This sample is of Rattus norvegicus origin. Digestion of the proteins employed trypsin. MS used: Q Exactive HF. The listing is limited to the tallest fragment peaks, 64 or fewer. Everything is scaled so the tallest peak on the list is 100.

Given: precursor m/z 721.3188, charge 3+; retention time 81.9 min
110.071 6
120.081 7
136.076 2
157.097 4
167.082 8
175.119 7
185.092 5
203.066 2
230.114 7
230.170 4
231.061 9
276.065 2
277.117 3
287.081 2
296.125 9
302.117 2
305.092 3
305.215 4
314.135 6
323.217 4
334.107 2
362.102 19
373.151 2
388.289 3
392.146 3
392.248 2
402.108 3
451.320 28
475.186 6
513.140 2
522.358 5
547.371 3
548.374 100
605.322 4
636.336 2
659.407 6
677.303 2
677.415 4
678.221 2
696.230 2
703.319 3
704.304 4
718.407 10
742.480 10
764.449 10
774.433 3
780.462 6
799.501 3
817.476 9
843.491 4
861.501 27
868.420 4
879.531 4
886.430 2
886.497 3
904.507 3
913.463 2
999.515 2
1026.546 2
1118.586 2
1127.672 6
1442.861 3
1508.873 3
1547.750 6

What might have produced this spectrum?
DDMIFEDC[+57.0215]GSMPSEPK[+304.2071], probability 99%

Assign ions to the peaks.
- 120.08: Imm-F
- 157.10: int. PS-CO
- 167.08: int. PS-H2O
- 185.09: int. PS
- 203.07: a2
- 231.06: b2
- 276.07: int. DC[+57.0215]
- 277.12: int. FE
- 287.08: int. C[+57.0215]GS-H2O
- 296.13: int. PSE-H2O
- 305.09: int. C[+57.0215]GS
- 305.22: cleaved tag
- 314.14: int. PSE
- 334.11: a3
- 362.10: b3
- 373.15: int. GSMP
- 392.15: int. FED
- 451.32: y1
- 475.19: b4
- 548.37: y2
- 659.41: y3-H2O
- 677.42: y3
- 764.45: y4
- 843.49: y5-H2O
- 861.50: y5
- 1118.59: y8-H2O

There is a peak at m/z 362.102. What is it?
The peak at m/z 362.102 comes from b3, that is, the first 3 residues (DDM), charge 1+.

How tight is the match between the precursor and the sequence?
Referenced to the computed m/z of 721.3186, the error is +0.3 ppm.

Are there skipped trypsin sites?
It has none.

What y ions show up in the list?
y1, y2, y3, y4 and y5.